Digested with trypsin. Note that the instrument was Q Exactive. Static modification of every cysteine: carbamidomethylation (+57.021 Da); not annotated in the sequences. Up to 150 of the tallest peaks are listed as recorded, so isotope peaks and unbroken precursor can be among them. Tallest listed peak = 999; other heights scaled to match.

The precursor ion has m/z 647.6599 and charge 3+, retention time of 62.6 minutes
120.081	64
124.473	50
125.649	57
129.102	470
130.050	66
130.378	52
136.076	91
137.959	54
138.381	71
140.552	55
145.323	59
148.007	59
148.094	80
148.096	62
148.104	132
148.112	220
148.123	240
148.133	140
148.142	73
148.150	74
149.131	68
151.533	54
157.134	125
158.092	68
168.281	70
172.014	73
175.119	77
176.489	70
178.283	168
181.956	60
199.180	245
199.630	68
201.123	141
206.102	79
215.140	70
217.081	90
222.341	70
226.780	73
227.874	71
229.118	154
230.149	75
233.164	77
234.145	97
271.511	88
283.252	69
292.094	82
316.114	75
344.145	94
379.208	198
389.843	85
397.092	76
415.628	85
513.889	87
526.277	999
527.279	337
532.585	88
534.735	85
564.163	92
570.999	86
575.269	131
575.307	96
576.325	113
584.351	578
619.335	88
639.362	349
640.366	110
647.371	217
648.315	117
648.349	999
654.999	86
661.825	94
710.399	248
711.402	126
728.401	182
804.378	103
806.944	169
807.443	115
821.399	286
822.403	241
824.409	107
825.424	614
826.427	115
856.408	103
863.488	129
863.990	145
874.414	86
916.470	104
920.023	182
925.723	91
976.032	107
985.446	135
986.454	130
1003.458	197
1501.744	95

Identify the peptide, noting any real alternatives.
EGELKTTDELDAIFFGR (firm)

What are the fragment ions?
120.081 [Imm-F]; 158.092 [y1-NH3]; 175.119 [y1]; 316.114 [b3]; 379.208 [y3]; 526.277 [y4]; 527.279 [y4+i]; 639.362 [y5]; 640.366 [y5+i]; 710.399 [y6]; 711.402 [y6+i]; 825.424 [y7]; 826.427 [y7+i]; 856.408 [b8-H2O]; 874.414 [b8]; 985.446 [b9-H2O]; 986.454 [b9-H2O+i]; 1003.458 [b9]

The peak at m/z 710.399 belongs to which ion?
It is y6 at m/z 710.399: the last 6 residues (AIFFGR), charge 1+.

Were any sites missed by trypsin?
missed=1; after K5.